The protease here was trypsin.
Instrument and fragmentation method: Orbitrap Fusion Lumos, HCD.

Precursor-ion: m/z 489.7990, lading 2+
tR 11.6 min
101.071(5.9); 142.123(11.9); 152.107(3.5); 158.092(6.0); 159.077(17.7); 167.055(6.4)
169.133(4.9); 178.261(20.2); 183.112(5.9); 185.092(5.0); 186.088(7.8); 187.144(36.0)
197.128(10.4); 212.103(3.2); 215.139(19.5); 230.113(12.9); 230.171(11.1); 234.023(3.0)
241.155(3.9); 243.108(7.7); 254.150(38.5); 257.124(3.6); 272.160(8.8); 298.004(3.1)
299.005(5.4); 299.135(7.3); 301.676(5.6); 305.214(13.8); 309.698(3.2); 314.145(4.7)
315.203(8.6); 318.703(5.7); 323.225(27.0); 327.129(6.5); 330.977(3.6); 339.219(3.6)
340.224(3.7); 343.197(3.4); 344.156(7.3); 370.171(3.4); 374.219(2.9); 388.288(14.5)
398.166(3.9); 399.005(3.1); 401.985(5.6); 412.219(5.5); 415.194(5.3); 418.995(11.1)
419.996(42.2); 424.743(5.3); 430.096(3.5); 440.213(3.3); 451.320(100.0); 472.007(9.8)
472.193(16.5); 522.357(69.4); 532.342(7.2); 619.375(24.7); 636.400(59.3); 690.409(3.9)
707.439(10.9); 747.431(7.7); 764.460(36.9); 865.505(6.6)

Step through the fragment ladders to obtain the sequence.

The neutral mass calculated from the precursor m/z 489.7990 and charge 2+ is 977.583 Da.

Reading the y ions from the C-terminus, with water plus a proton (19.018) as the start:
y1 451.320: +432.302 = K(+304.21)
y2 522.357: +71.037 = A
y3 636.400: +114.043 = N
y4 707.439: +71.039 = A
y5 764.460: +57.021 = G
y6 865.505: +101.045 = T
Gap from the last y ion to MH+: 113.09 = L/I

Series: b; read from: N-terminus; start: a proton (1.007):
b2 215.139: +214.132 = tentatively L/I + T, order unknown
b3 272.160: +57.021 = G
b4 343.197: +71.037 = A
Last b ion to whole peptide (MH+, less water): 617.38 = a gap, left open

So the match is ITGANAK(tmtpro), and its mass works out to 977.583 Da. The mass differences alone cannot distinguish L from I.

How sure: very strong
Matched peaks:
int AN-CO: 158.09
int TG: 159.08
int AN: 186.09
a2+: 187.14
b2-H2O+: 197.13
int TGA-H2O: 212.10
b2+: 215.14
int TGA: 230.11
int GAN: 243.11
b3-H2O+: 254.15
int ANA: 257.12
b3+: 272.16
tag ion: 305.21
int GANA: 314.15
a4+: 315.20
b4+: 343.20
int TGAN: 344.16
y5-NH3++: 374.22
y6-NH3++: 424.74
b5-NH3+: 440.21
y1+: 451.32
y2+: 522.36
y3-NH3+: 619.38
y3+: 636.40
y4-NH3+: 690.41
y4+: 707.44
y5-NH3+: 747.43
y5+: 764.46
y6+: 865.51